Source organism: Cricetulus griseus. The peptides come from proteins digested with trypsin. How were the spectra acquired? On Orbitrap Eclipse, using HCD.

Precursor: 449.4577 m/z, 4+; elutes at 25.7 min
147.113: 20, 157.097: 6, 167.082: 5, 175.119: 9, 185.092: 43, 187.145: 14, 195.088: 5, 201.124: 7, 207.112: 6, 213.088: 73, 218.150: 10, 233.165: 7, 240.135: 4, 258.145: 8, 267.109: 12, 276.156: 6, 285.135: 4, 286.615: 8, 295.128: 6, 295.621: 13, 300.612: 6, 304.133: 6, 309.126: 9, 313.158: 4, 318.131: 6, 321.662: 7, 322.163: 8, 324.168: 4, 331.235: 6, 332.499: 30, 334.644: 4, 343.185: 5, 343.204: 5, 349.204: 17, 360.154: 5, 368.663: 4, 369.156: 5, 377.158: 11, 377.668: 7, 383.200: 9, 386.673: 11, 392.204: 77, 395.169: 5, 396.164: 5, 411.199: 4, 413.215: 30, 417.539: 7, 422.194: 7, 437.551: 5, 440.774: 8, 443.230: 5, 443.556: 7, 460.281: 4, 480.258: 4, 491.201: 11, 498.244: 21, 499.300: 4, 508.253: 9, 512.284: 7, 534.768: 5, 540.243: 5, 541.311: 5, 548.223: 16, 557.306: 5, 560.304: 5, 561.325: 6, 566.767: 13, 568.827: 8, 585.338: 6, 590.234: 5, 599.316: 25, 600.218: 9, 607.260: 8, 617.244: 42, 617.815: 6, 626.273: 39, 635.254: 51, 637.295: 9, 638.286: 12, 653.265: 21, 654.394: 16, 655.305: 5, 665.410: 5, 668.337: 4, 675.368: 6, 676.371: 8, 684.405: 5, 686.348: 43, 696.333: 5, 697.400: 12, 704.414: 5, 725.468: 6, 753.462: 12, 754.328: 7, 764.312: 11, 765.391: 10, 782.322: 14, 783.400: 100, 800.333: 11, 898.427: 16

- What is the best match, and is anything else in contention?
  EQHNGSFPDPSSVHEK - 99%

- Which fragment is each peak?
  147.11 y1, 276.16 y2, 413.22 y3, 207.11 y3²⁺, 512.28 y4, 599.32 y5, 686.35 y6, 783.40 y7, 392.20 y7²⁺, 898.43 y8, 498.24 y9²⁺, 332.50 y9³⁺, 395.17 b3, 653.27 b6, 800.33 b7, 258.15 y2-H2O, 668.34 y6-H2O, 765.39 y7-H2O, 383.20 y7-H2O²⁺, 377.16 b3-H2O, 491.20 b4-H2O, 548.22 b5-H2O, 635.25 b6-H2O, 318.13 b6-H2O²⁺, 782.32 b7-H2O, 157.10 internal PS-CO, 167.08 internal PS-H2O, 185.09 internal PS, 213.09 internal PD, 267.11 internal HE, 324.17 internal SVH, 360.15 internal FPD, 396.16 internal HNGS, 411.20 internal SSVH, 508.25 internal PSSVH, 637.30 internal PSSVHE

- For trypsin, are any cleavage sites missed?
  No site was missed.

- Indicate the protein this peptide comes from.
  Vacuole membrane protein 1 (Vmp1, A0A8C2LNA4), residues 18 to 33; it is shared, with other genes numbering 1.

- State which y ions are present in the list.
  y1, y2, y3, y4, y5, y6, y7, y8 and y9.